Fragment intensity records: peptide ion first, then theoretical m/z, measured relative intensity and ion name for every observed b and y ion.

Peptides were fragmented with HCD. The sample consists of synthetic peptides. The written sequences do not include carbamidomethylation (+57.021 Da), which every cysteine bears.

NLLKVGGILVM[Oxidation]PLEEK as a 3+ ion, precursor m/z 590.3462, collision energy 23
147.113 3 y1
228.134 2 b2
276.155 7 y2
308.171 12 y5^2+
341.218 2 b3
381.689 19 y6^2+
398.258 11 b8^2+
405.198 5 y3
431.223 40 y7^2+
454.800 38 b9^2+
469.313 12 b4
487.765 40 y8^2+
504.334 24 b10^2+
518.282 2 y4
544.307 3 y9^2+
568.382 9 b5
572.818 2 y10^2+
577.852 26 b11^2+
601.328 4 y11^2+
615.335 100 y5
625.403 3 b6
650.863 9 y12^2+
682.425 17 b7
682.920 2 b13^2+
747.442 3 b14^2+
762.370 92 y6
795.509 70 b8
827.994 2 y15^2+
861.439 74 y7
908.593 54 b9
974.523 22 y8
1007.661 11 b10
1154.697 4 b11
1201.650 2 y11

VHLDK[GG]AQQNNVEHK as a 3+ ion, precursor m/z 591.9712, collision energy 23
147.113 5 y1
237.135 37 b2
284.172 7 y2
350.219 7 b3
389.714 4 b6^2+
413.214 3 y3
434.717 2 y7^2+
453.743 8 b7^2+
465.246 4 b4
498.746 3 y8^2+
512.283 3 y4
517.773 7 b8^2+
534.265 4 y9^2+
574.794 4 b9^2+
626.326 4 y5
631.815 3 b10^2+
655.334 6 y10^2+
681.350 5 b11^2+
712.847 17 y11^2+
740.369 10 y6
745.871 9 b12^2+
769.390 100 y12^2+
778.421 2 b6
814.400 9 b13^2+
837.919 3 y13^2+
868.427 8 y7
906.479 4 b7

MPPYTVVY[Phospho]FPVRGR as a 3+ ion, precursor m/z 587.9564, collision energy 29
175.119 3 y1
229.101 14 b2
232.140 3 y2
326.153 4 b3
366.219 4 y6^2+
388.242 3 y3
537.268 9 y8^2+
584.363 9 y5
586.802 9 y9^2+
637.326 29 y10^2+
718.858 22 y11^2+
731.431 9 y6
767.384 100 y12^2+
815.911 28 y13^2+
974.461 14 y7
1073.529 13 y8
1172.598 4 y9
1273.645 5 y10

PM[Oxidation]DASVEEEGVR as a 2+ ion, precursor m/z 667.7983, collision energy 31
175.119 16 y1
245.095 57 b2
274.187 3 y2
331.209 21 y3
360.122 37 b3
431.159 30 b4
460.251 17 y4
518.192 5 b5
589.294 24 y5
617.260 2 b6
619.272 12 y11^2+
718.337 47 y6
746.303 3 b7
817.405 32 y7
875.345 3 b8
904.437 80 y8
975.474 41 y9
1090.501 100 y10
1237.536 20 y11

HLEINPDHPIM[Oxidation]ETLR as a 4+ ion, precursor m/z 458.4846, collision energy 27
175.119 11 y1
195.129 4 y3^2+
251.150 60 b2
288.203 8 y2
380.193 84 b3
389.251 23 y3
408.873 39 y10^3+
438.236 17 y7^2+
493.277 62 b4
506.766 31 y8^2+
518.293 24 y4
564.279 10 y9^2+
583.801 9 b10^2+
607.320 14 b5
612.806 100 y10^2+
665.329 13 y5
669.827 5 y11^2+
875.466 38 y7
1012.524 6 y8

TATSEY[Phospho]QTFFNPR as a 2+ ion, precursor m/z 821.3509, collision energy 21
173.092 5 b2
175.119 4 y1
272.172 65 y2
274.140 7 b3
386.215 52 y3
490.214 12 b5
533.283 28 y4
680.352 28 y5
684.785 32 y10^2+
733.244 5 b6
735.308 100 y11^2+
781.399 26 y6
861.303 7 b7
909.458 17 y7
1109.419 7 b9
1152.487 30 y8
1256.487 25 b10
1281.530 13 y9
1368.562 16 y10
1370.530 22 b11

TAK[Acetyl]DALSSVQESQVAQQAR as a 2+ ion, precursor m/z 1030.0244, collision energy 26
175.119 8 y1
246.156 9 y2
343.198 19 b3
374.215 24 y3
458.225 18 b4
502.273 27 y4
529.262 29 b5
573.310 61 y5
642.346 24 b6
672.379 26 y6
729.378 9 b7
800.437 6 y7
816.410 5 b8
887.469 38 y8
915.478 8 b9
943.982 6 y17^2+
1016.512 40 y9
1144.571 93 y10
1172.579 7 b11
1243.639 28 y11
1330.671 52 y12
1417.703 100 y13
1530.787 25 y14
1601.824 9 y15
1716.851 7 y16